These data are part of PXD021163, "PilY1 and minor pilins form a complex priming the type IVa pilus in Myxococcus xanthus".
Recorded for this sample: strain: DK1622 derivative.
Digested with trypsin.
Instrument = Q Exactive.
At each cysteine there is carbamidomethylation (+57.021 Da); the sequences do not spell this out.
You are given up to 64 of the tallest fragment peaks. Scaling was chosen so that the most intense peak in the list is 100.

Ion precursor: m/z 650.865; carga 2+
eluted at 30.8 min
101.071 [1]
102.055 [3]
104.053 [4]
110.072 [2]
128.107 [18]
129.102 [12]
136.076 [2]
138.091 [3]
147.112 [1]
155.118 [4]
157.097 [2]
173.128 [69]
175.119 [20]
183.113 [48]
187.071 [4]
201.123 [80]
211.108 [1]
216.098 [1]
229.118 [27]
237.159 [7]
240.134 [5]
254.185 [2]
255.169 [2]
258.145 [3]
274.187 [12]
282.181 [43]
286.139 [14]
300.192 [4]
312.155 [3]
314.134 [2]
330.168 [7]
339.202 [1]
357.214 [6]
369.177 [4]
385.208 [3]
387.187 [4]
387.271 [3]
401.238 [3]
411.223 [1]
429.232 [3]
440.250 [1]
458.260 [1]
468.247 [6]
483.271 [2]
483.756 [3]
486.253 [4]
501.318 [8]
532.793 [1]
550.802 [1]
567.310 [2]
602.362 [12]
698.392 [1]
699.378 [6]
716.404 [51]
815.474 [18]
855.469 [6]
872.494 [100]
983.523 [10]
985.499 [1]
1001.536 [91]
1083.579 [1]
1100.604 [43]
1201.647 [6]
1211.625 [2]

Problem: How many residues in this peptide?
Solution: 12 amino acid residues.

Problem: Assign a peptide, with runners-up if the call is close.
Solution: {"VTVEGVNTNIVR": "99%"}

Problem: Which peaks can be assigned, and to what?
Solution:
* 175.119 = y1
* 274.187 = y2
* 387.271 = y3
* 501.318 = y4
* 602.362 = y5
* 716.404 = y6
* 815.474 = y7
* 872.494 = y8
* 1001.536 = y9
* 1100.604 = y10
* 550.802 = y10(2+)
* 1201.647 = y11
* 201.123 = b2
* 300.192 = b3
* 429.232 = b4
* 486.253 = b5
* 698.392 = y6-H2O
* 855.469 = y8-NH3
* 983.523 = y9-H2O
* 1083.579 = y10-NH3
* 183.113 = b2-H2O
* 282.181 = b3-H2O
* 411.223 = b4-H2O
* 468.247 = b5-H2O
* 567.310 = b6-H2O
* 173.128 = a2
* 401.238 = a4
* 458.260 = a5
* 129.102 = int GV-CO
* 157.097 = int GV
* 187.071 = int EG
* 211.108 = int VE-H2O
* 216.098 = int NT
* 229.118 = int VE
* 286.139 = int VEG
* 312.155 = int TVE-H2O
* 330.168 = int TVE
* 385.208 = int VEGV
* 387.187 = int TVEG
* 102.055 = Imm-E

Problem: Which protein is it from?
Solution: Large ribosomal subunit protein uL23 (rplW, Q1D773), residues 49 to 60.

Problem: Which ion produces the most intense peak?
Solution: m/z 872.494 is due to y8, that is, the last 8 residues (GVNTNIVR), charge 1+.